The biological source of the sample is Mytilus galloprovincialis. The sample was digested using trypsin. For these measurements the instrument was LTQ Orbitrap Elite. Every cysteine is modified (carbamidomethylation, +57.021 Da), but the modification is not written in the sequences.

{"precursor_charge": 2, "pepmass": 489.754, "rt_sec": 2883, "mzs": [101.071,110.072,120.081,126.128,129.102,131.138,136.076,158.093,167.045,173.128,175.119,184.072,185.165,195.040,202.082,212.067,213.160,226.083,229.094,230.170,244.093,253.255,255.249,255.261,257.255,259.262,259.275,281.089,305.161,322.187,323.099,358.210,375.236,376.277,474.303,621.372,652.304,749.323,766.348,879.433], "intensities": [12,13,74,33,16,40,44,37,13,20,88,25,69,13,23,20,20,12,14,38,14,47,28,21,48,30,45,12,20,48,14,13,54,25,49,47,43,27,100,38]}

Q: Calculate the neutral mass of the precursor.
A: Evaluating 2 × (m/z − 1.00728) gives 977.493 Da.

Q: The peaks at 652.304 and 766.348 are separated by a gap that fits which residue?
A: Measured gap 114.044 versus residue mass 114.043: a match to asparagine (N).

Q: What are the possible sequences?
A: {"VLNSNEFR": 0.99}

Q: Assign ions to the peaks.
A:
120.081: F immonium
158.093: y_1-NH3+
175.119: y_1+
184.072: internal-NS-H2O
185.165: a_2+
202.082: internal-NS
213.160: b_2+
226.083: internal-NE-H2O
244.093: internal-NE
305.161: y_2-NH3+
322.187: y_2+
652.304: y_5+
749.323: y_6-NH3+
766.348: y_6+
879.433: y_7+

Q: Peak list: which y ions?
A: y1, y2, y5, y6 and y7.

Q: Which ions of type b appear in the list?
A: b2.